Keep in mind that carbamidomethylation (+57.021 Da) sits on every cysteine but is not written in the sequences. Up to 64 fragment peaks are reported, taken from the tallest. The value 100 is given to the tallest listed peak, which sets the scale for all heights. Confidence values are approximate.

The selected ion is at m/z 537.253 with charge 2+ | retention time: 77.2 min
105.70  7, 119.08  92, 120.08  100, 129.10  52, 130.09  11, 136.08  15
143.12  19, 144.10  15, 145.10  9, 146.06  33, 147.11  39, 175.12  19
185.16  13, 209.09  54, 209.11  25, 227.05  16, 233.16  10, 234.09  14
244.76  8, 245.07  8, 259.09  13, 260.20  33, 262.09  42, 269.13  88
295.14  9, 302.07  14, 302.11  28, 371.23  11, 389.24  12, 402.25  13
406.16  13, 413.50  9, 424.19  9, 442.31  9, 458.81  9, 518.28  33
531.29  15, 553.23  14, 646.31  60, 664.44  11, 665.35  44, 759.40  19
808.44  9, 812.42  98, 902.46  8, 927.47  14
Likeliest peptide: TCFFEEIK (99%)
Modified residues: only the fixed ones
Calculated mass: 1072.4899 Da
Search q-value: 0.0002
Organism: Liquorilactobacillus hordei
Observed mass: 1072.491 Da
Ions assigned: {"y1 +K": 147.11, "y2 +I": 260.20, "y3 +E": 389.24, "y4 +E": 518.28, "y5 +F": 665.35, "y6 +F": 812.42, "b2 +TC": 262.09, "y1-H2O": 129.10, "y1-NH3": 130.09, "y3-H2O": 371.23, "a2": 234.09, "int. FEE": 406.16, "int. FFE": 424.19, "imm(F)": 120.08}

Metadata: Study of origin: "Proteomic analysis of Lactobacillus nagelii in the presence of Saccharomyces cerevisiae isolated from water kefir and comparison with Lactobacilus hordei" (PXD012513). Experimental condition: organism: Liquorilactobacillus hordei; strain: TMW 1.1822; material: whole culture cells; treatment: none (single culture); time: 10 hour; medium: water kefir medium. Cleavage enzyme: trypsin. The mass spectrometer used was Q Exactive HF, with HCD as the fragmentation method.